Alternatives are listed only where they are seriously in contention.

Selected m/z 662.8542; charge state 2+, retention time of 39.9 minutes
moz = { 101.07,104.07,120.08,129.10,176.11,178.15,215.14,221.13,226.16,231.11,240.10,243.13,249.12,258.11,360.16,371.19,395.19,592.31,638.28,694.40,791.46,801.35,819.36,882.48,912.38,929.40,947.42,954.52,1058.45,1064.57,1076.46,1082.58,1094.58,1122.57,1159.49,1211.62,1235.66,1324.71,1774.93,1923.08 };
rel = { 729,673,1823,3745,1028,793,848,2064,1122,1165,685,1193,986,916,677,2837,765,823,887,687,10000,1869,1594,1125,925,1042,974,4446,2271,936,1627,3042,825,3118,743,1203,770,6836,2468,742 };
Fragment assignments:
101.07	imm(Q)
215.14	a2
240.10	EQ-H2O internal
243.13	b2
258.11	EQ internal
371.19	b3
694.40	y6
791.46	y7
954.52	y8
1064.57	y9-H2O
1082.58	y9
1094.58	a9
1122.57	b9
1211.62	y10
1235.66	b10
1324.71	prec
Possible identities:
1. LEQYPTRPHIA, 0.99
PTMs: none; Monoisotopic mass: 1323.6935 Da; Explained intensity: 55%; Backbone bonds with an ion: 7 of 10; Protein: rRNA N(6)-adenosine-methyltransferase METTL5 (METTL5, Q9NRN9); Position in protein: 26-36; Protein's organism: Homo sapiens

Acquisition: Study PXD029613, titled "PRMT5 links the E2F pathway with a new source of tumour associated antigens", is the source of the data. Organism: Homo sapiens. Sample conditions: strain: HCT116; material: colon cancer cells. The samples were not digested with a protease. Instrument of acquisition: Orbitrap Fusion Lumos.